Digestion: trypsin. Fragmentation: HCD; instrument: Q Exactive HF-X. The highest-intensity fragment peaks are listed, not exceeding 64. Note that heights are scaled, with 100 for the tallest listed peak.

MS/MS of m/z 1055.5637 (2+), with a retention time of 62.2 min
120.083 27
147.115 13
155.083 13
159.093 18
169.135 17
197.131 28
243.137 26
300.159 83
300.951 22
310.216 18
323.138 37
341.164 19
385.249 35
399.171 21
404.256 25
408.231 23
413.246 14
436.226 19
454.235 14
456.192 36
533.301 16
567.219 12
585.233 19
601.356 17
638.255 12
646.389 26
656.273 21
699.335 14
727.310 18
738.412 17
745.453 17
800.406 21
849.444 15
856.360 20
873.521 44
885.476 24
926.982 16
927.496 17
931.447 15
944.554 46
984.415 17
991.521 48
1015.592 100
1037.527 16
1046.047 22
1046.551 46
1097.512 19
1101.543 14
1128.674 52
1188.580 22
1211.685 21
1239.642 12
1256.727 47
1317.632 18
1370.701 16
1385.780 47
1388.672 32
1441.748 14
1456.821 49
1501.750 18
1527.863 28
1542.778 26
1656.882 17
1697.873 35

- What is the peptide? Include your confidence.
  1. IEGLPVIAESGIMTFQYNK [99%]

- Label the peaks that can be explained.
  147.115 y1 | 800.406 y6 | 931.447 y7 | 1101.543 y9 | 1188.580 y10 | 1317.632 y11 | 1388.672 y12 | 1501.750 y13 | 1697.873 y15 | 849.444 y15++ | 243.137 b2 | 300.159 b3 | 413.246 b4 | 385.249 a4 | 1046.551 parent-H2O++ | 310.216 LPV internal | 120.083 immonium F
Looks chimeric with: GPWDEAAEQIAAGAVLEGTVK, charge 2, m/z 1056.55; its peaks: 155.083 b2 | 341.164 b3 | 404.256 y4 | 456.192 b4 | 533.301 y5 | 646.389 y6 | 656.273 b6 | 727.310 b7 | 745.453 y7 | 856.360 b8 | 873.521 y9 | 944.554 y10 | 984.415 b9 | 1015.592 y11 | 1128.674 y12 | 1385.780 y14 | 1456.821 y15 | 1527.863 y16